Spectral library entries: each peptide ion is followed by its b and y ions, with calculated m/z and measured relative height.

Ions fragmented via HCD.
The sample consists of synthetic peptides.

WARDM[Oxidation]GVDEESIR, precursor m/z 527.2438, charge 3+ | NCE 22
175.119	7	y1+
258.124	3	b2+
288.203	2	y2+
317.164	2	y5++
338.647	2	b5++
367.158	6	b6++
374.677	15	y6++
375.235	19	y3+
414.225	1	b3+
416.692	36	b7++
424.211	2	y7++
474.206	27	b8++
504.278	26	y4+
526.240	3	y9++
529.252	3	b4+
538.727	10	b9++
603.248	6	b10++
633.320	27	y5+
646.764	2	b11++
661.804	15	y11++
676.287	3	b5+
697.322	37	y12++
703.306	2	b12++
733.309	11	b6+
748.347	100	y6+
832.377	11	b7+
847.416	3	y7+
904.437	1	y8+
947.404	4	b8+

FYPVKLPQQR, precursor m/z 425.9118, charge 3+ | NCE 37
175.119	14	y1+
264.648	8	y4++
303.178	5	y2+
311.139	1	b2+
431.236	4	y3+
434.772	2	y7++
528.289	100	y4+
641.373	42	y5+
769.468	51	y6+
868.536	15	y7+

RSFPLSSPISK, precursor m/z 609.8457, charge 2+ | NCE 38
147.113	27	y1+
234.145	80	y2+
244.140	4	b2+
301.176	12	b5++
344.692	3	b6++
347.229	3	y3+
391.209	31	b3+
444.282	18	y4+
488.262	3	b4+
531.314	5	y5+
601.346	23	b5+
618.346	3	y6+
688.378	20	b6+
775.410	100	b7+
828.483	4	y8+
872.462	6	b8+
985.547	18	b9+
1072.579	7	b10+

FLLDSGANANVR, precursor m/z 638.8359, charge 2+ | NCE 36
175.119	18	y1+
261.160	68	b2+
274.187	6	y2+
374.244	2	b3+
388.230	6	y3+
459.267	11	y4+
489.271	2	b4+
573.310	19	y5+
644.347	14	y6+
701.369	40	y7+
788.401	100	y8+
903.428	92	y9+
1016.512	78	y10+
1129.596	4	y11+

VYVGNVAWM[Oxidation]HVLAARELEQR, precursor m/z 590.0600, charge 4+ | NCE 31
175.119	6	y1+
263.139	86	b2+
303.178	22	y2+
362.207	4	b3+
441.249	9	y11+++
451.246	2	y7++
486.765	8	y8++
490.261	5	y12+++
533.272	4	b5+
543.307	15	y9++
545.304	4	y4+
552.288	15	y13+++
575.967	35	y14+++
592.841	11	y10++
608.989	15	y15+++
632.340	1	b6+
647.004	12	y16+++
661.370	44	y11++
666.011	65	y17+++
674.347	2	y5+
693.355	13	b12++
699.034	47	y18+++
703.377	22	b7+
734.888	34	y12++
753.388	7	y19+++
827.928	69	y13++
863.446	100	y14++
912.981	15	y15++
970.002	5	y16++
998.513	23	y17++